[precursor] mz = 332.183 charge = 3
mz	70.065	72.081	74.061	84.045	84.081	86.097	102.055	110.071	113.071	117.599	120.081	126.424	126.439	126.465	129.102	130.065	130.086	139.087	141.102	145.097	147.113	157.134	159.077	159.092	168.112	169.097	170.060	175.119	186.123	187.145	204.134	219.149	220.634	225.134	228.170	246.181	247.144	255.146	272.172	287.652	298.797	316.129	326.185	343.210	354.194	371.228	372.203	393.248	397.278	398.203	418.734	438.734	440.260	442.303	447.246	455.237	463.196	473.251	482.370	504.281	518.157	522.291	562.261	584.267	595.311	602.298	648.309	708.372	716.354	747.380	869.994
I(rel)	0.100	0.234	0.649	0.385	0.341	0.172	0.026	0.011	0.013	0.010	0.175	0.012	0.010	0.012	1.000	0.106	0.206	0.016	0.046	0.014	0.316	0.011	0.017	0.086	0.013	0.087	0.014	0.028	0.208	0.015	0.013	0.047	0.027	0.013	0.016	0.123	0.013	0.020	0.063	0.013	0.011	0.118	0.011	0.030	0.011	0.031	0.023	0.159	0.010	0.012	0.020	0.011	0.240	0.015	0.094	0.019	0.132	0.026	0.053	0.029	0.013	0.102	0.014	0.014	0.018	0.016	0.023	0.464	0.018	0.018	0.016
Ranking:
  TGKWEFVK - 99%
Formula: C48H71N11O12 | Calculated monoisotopic mass: 993.5284 Da | Matched intensity: 79% | Cleavages seen: 7 of 7 | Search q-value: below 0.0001 | From protein: Prolyl 4-hydroxylase alpha subunit domain-containing protein (SMACR_07835, A0A8S8ZQ74) | Taxon: Sordaria macrospora | Measured neutral mass: 993.527 Da
Fragment assignments: 72.081 immonium V, 74.061 y1++, 84.045 immonium E-H2O, 84.081 immonium K-NH3, 102.055 immonium E, 120.081 immonium F, 129.102 y1-H2O+, 130.086 y1-NH3+, 147.113 y1+, 159.077 b2+, 159.092 immonium W, 186.123 internal GK, 219.149 internal FV-CO, 228.170 y2-H2O+, 246.181 y2+, 247.144 internal FV, 316.129 internal WE, 326.185 prec-H2O+++, 372.203 internal GKW, 393.248 y3+, 418.734 y6++, 438.734 y7-NH3++, 447.246 y7++, 455.237 b4-H2O+, 463.196 internal WEF, 473.251 b4+, 504.281 y4-H2O+, 522.291 y4+, 602.298 b5+, 708.372 y5+

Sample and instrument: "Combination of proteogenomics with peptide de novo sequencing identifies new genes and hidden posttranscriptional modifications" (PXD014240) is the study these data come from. The sample was prepared from Sordaria macrospora. Sample details: strain: R19027 (wild type); genotype: wild type; genome: PRJNA391581; material: mycelium; time: 7 days; medium: BMM liquid medium; method: trypsin digestion, pH 8. Digestion enzyme: trypsin.